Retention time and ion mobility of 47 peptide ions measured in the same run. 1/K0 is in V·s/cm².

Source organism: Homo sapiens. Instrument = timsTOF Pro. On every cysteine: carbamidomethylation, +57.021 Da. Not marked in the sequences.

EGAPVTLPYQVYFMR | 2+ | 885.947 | 86.0 min | 1.104
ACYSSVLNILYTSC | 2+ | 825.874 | 93.1 min | 1.073
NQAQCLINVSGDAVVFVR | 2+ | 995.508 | 77.6 min | 1.165
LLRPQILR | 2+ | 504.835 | 38.7 min | 0.902
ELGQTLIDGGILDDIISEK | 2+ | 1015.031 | 101.2 min | 1.198
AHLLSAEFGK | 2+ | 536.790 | 36.9 min | 0.890
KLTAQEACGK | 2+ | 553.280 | 2.6 min | 0.873
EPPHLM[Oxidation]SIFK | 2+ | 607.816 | 46.3 min | 0.918
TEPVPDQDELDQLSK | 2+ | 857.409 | 54.9 min | 1.065
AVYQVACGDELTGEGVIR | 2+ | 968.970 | 61.0 min | 1.116
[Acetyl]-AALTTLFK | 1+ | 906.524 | 89.8 min | 1.215
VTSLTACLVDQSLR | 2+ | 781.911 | 64.5 min | 1.050
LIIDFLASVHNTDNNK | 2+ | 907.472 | 74.4 min | 1.188
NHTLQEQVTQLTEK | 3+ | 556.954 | 43.0 min | 0.853
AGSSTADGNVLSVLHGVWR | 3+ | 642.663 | 76.2 min | 0.921
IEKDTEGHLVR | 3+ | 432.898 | 17.1 min | 0.793
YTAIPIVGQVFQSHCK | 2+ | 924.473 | 71.3 min | 1.242
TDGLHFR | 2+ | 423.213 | 23.8 min | 0.785
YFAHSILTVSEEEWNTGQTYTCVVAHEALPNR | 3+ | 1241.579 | 88.7 min | 1.159
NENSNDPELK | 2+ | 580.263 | 16.4 min | 0.858
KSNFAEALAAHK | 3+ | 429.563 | 25.8 min | 0.758
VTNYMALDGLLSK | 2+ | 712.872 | 74.2 min | 1.005
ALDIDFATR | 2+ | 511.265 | 56.4 min | 0.856
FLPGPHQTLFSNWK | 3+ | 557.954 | 63.5 min | 0.794
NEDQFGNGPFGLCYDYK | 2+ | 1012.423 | 70.7 min | 1.205
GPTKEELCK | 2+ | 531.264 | 8.4 min | 0.847
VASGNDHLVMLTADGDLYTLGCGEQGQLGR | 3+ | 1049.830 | 76.5 min | 1.079
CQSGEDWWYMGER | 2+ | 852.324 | 63.5 min | 1.058
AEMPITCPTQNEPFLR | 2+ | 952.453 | 65.0 min | 1.140
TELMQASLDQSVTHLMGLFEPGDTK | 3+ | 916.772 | 102.0 min | 0.997
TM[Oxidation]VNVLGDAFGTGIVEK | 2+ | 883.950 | 73.7 min | 1.121
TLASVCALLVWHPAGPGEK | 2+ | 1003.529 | 78.2 min | 1.257
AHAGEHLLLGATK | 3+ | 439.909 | 25.4 min | 0.810
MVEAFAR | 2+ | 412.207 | 31.7 min | 0.776
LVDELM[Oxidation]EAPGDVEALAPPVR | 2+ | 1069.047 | 76.9 min | 1.209
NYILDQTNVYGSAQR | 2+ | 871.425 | 61.2 min | 1.087
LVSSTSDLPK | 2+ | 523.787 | 32.4 min | 0.862
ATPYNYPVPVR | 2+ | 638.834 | 47.3 min | 0.927
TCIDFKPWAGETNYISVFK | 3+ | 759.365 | 82.7 min | 0.917
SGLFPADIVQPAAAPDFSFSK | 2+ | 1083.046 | 93.0 min | 1.221
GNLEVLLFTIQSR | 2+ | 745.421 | 89.3 min | 1.067
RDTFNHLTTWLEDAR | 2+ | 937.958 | 61.0 min | 1.142
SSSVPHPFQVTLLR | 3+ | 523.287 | 60.2 min | 0.800
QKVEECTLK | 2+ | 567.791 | 14.7 min | 0.891
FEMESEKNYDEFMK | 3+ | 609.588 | 52.8 min | 0.854
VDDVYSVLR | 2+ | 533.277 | 52.1 min | 0.877
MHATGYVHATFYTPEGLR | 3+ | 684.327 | 49.8 min | 0.924